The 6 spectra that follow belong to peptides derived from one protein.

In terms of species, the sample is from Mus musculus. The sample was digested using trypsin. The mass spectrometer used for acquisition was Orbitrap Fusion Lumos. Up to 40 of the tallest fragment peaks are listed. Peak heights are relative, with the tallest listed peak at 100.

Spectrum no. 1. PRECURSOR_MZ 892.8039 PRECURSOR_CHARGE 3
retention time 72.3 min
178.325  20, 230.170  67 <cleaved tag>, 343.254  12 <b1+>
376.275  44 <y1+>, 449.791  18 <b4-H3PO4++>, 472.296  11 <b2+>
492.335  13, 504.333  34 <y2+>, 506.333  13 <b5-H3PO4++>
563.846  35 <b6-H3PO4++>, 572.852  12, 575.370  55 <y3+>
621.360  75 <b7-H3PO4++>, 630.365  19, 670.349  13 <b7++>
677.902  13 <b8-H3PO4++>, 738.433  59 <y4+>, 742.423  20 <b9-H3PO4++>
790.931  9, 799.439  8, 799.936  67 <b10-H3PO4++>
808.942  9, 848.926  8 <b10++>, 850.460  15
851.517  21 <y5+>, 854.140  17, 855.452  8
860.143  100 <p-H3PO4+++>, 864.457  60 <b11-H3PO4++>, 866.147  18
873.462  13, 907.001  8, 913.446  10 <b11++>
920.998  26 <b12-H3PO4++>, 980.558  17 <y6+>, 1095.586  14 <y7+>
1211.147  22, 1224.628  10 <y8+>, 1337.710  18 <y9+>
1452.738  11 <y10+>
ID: (+229.16)-LEK(+229.16)S(+79.97)IDDLEDELYAQK(+229.16) 99%

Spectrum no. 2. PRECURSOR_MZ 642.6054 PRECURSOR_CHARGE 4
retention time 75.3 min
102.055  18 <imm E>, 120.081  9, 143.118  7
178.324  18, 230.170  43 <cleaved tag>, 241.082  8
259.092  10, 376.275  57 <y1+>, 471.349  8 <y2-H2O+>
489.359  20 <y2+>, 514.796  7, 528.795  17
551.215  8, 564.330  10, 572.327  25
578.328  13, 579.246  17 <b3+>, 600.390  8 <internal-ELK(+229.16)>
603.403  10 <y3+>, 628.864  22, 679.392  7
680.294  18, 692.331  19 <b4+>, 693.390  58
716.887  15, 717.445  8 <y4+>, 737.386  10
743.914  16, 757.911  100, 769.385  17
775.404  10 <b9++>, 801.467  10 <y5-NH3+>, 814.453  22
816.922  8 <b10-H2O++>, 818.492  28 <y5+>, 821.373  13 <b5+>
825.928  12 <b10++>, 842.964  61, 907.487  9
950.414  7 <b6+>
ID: (+229.16)-C(+45.99)AELEEELK(+229.16)TVTNNLK(+229.16) 99%

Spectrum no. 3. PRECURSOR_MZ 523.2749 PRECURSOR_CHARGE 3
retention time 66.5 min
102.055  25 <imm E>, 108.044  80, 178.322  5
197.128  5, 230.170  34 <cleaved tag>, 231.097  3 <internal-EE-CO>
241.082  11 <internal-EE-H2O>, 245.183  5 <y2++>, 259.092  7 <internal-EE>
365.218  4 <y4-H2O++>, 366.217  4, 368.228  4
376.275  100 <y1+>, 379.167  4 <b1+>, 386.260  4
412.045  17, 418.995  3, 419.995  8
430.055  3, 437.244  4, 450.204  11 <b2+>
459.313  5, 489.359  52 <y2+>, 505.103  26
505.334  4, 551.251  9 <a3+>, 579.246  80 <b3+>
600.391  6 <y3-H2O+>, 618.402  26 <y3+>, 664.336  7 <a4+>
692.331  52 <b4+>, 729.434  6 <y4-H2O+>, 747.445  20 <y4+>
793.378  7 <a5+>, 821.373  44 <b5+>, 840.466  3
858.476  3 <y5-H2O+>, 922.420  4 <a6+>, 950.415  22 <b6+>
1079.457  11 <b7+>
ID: (+229.16)-C(+45.99)AELEEELK(+229.16) 99%

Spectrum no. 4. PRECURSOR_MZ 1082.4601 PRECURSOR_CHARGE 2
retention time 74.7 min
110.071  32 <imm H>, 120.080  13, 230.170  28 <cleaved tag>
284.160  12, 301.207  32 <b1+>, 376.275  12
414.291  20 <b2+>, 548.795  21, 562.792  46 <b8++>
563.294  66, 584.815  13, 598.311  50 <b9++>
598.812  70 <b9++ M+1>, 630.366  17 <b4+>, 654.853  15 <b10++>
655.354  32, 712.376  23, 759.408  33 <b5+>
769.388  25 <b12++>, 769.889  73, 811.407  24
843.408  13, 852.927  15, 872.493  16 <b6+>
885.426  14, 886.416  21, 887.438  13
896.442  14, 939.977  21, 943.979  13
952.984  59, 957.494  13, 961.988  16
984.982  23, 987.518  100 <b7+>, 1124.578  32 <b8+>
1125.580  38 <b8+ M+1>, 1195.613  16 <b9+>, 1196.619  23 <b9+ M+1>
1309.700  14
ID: (+229.16)-AISEELDHALNDM(+15.99)T(+79.97)S(+79.97)I 99%

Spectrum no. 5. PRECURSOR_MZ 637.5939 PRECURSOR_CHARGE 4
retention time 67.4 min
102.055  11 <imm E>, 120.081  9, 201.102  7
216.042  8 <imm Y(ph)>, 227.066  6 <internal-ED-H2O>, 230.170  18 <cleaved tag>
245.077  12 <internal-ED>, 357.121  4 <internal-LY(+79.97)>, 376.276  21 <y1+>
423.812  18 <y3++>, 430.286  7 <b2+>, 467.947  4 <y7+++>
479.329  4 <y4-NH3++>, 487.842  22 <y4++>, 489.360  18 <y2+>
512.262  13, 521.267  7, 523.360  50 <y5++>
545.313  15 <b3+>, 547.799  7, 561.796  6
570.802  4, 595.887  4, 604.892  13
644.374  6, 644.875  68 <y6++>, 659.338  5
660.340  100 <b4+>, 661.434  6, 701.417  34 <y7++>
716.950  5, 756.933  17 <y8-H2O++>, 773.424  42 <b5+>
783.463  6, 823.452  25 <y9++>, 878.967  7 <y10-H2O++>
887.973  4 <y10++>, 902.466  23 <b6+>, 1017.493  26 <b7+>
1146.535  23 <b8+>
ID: (+229.16)-SIDDLEDELY(+79.97)AQK(+229.16)LK(+229.16) 99%

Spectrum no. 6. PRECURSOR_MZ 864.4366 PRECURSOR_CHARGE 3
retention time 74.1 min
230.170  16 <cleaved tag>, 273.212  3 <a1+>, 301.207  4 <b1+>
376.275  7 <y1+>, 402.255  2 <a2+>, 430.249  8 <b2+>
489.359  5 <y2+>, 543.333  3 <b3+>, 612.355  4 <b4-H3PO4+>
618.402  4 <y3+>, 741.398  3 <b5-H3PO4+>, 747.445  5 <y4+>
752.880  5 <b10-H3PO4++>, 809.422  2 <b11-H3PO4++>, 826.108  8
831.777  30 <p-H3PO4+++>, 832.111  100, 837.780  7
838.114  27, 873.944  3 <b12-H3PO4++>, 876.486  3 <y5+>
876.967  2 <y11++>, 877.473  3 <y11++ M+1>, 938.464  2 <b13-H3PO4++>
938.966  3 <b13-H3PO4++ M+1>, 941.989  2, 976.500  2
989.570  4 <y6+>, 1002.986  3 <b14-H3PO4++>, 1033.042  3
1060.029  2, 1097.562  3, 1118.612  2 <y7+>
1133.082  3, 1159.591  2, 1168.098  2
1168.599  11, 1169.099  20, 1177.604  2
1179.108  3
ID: (+229.16)-AELS(+79.97)EGK(+229.16)C(+45.99)AELEEELK(+229.16) 99%

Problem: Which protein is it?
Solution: Tropomyosin alpha-1 chain (Tpm1, P58771).

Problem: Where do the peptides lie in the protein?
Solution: AELSEGKCAELEEELK (183-198), CAELEEELK (190-198), CAELEEELKTVTNNLK (190-205), LEKSIDDLEDELYAQK (249-264), SIDDLEDELYAQKLK (252-266), AISEELDHALNDMTSI (269-284).

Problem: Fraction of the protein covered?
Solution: 57 of 284 residues; coverage 20%.